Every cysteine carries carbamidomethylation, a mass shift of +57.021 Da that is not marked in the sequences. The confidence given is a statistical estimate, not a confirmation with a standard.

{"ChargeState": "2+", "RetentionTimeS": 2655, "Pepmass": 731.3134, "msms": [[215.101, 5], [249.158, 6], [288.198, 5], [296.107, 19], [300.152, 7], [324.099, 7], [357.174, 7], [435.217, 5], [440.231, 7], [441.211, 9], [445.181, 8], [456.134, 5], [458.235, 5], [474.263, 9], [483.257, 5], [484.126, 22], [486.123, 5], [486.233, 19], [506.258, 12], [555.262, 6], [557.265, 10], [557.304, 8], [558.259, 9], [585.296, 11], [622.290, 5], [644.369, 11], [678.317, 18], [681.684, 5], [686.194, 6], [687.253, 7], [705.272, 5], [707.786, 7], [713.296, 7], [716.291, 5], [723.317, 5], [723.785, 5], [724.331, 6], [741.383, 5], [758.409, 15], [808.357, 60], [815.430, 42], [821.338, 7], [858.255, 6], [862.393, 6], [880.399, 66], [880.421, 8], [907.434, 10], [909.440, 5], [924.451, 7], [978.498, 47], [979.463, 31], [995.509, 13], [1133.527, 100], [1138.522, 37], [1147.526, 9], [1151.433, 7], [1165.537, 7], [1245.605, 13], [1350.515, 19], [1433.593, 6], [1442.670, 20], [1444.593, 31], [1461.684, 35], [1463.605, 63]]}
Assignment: CYCYGNGIGELR, probability 0.99
Mods: only the fixed ones | Elemental formula: C61H92N18O20S2 | Calculated monoisotopic mass: 1460.6177 Da | Matched intensity: 26% | Backbone bonds with an ion: 7 of 11 | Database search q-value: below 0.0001 | Protein: Fibronectin (fn1b, A0A8C9ZX75) | Observed mass: 1460.612 Da | Order taken from the database: C1-Y2, G7-I8, G9-E10, L11-R12
Peak identities: 288.198 = y2, 296.107 = a2, 300.152 = int IGE, 324.099 = b2, 357.174 = int GIGE, 456.134 = a3, 474.263 = y4, 484.126 = b3, 644.369 = y6, 686.194 = b5-H2O, 741.383 = y7-NH3, 758.409 = y7, 815.430 = y8, 858.255 = b7-NH3, 978.498 = y9, 1138.522 = y10

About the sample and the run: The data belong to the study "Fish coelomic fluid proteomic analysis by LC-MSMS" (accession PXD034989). For digestion, trypsin was used. Instrument | timsTOF Pro.